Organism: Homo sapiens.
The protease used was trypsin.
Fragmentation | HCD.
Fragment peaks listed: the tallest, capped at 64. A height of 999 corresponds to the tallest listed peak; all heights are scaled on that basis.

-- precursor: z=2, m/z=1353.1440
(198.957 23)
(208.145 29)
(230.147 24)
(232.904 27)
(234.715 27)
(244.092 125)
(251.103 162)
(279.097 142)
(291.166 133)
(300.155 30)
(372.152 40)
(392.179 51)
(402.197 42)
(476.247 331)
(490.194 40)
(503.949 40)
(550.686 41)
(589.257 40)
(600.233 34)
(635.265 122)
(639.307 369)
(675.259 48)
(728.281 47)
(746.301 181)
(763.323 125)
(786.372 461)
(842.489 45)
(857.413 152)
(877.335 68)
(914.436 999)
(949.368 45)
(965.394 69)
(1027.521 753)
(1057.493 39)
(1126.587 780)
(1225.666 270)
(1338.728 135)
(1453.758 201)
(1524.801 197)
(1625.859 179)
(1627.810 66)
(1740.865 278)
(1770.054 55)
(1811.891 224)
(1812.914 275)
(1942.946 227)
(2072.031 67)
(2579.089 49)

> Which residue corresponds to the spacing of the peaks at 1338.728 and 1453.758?
The distance between the peaks is 115.030, which fits the residue mass of aspartate (D), 115.027.

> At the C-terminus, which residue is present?
Lysine, i.e. K.

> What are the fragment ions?
291.166: y3 +GSK; 476.247: y5 +GQ; 639.307: y6 +Y; 786.372: y7 +F; 857.413: y8 +A; 914.436: y9 +G; 1027.521: y10 +L; 1126.587: y11 +V; 1225.666: y12 +V; 1338.728: y13 +L; 1453.758: y14 +D; 1524.801: y15 +A; 1625.859: y16 +T; 1740.865: y17 +D; 1811.891: y18 +A; 1942.946: y19 +M; 279.097: b2 +DY; 392.179: b3 +L; 635.265: b5 +NE; 763.323: b7 +GA; 965.394: b9 +MA; 402.197: y4-NH3; 675.259: b6-NH3; 746.301: b7-NH3; 877.335: b8-NH3; 251.103: a2; 244.092: int NE; 300.155: int ADL; 372.152: int NEGA

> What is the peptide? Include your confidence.
DYLNEGAMADTADLVVLGAFYGQGSK
Certainty: firm, 99%

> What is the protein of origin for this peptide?
DNA ligase 3 (LIG3, P49916), residues 679 to 704.

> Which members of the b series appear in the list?
b2, b3, b5, b7 and b9.

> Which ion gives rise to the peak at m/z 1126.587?
m/z 1126.587 is identified as y11, representing the last 11 residues (VLGAFYGQGSK), charge 1+.